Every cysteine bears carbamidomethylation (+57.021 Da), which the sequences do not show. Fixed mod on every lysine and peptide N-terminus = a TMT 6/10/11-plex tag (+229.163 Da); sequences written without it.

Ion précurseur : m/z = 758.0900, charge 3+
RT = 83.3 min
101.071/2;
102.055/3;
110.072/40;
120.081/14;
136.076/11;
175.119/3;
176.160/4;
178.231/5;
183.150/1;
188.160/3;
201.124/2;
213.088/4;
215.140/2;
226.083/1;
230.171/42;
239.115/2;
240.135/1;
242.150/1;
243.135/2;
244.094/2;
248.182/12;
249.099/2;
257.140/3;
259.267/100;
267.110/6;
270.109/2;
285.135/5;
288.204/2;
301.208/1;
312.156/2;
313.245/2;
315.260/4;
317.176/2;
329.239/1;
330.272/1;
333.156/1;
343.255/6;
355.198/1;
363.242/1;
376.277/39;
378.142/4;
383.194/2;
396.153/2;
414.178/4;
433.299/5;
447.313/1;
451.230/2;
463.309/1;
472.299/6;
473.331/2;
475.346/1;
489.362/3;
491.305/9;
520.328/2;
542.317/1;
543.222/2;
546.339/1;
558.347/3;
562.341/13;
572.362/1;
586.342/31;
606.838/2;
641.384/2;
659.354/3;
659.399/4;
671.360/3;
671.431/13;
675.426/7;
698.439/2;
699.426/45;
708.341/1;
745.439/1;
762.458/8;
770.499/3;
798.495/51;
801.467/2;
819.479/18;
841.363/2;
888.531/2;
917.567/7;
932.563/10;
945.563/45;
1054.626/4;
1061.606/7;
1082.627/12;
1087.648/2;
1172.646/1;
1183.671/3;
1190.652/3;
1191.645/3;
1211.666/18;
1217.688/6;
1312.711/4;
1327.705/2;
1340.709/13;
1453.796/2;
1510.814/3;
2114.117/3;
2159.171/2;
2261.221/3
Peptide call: LENIVFHEELGSLADK
Assignment confidence: 0.99
Chemical formula: C97[13C]8H168N22[15N]2O31
Explained intensity: 70%
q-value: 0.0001
From protein: Glycine--tRNA ligase beta subunit (glyS, P54381)
Position in protein: 346-361
Taxon: Bacillus subtilis
Marked peaks: imm(E) at 102.055 | imm(H) at 110.072 | imm(F) at 120.081 | int. SL at 201.124 | int. EL-CO at 215.140 | int. EN-H2O at 226.083 | intact tag at 230.171 | int. HE-CO at 239.115 | int. EL at 243.135 | int. EN at 244.094 | int. HE-H2O at 249.099 | int. FH-CO at 257.140 | int. HE at 267.110 | int. FH at 285.135 | a1 at 315.260 | b1 at 343.255 | y1 at 376.277 | int. HEE-H2O at 378.142 | int. HEE at 396.153 | int. FHE at 414.178 | b2 at 472.299 | y2 at 491.305 | int. FHEE at 543.222 | a3 at 558.347 | y3 at 562.341 | b3 at 586.342 | a4 at 671.431 | y4 at 675.426 | b4 at 699.426 | y5-NH3 at 745.439 | y5 at 762.458 | a5 at 770.499 | b5 at 798.495 | y6-H2O at 801.467 | y6 at 819.479 | a6 at 917.567 | y7 at 932.563 | b6 at 945.563 | a7 at 1054.626 | y8 at 1061.606 | b7 at 1082.627 | y9-H2O at 1172.646 | a8 at 1183.671 | y9 at 1190.652 | y9 13C at 1191.645 | b8 at 1211.666 | a9 at 1312.711 | y10 at 1327.705 | b9 at 1340.709 | b10 at 1453.796 | b11 at 1510.814

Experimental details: Sample origin: Bacillus subtilis PY79. Sample details: strain: PY79; material: mature spores; extract: high pH reversed-phase peptide fraction; fraction: 4. enzyme=trypsin. Instrument for these spectra: Orbitrap Fusion.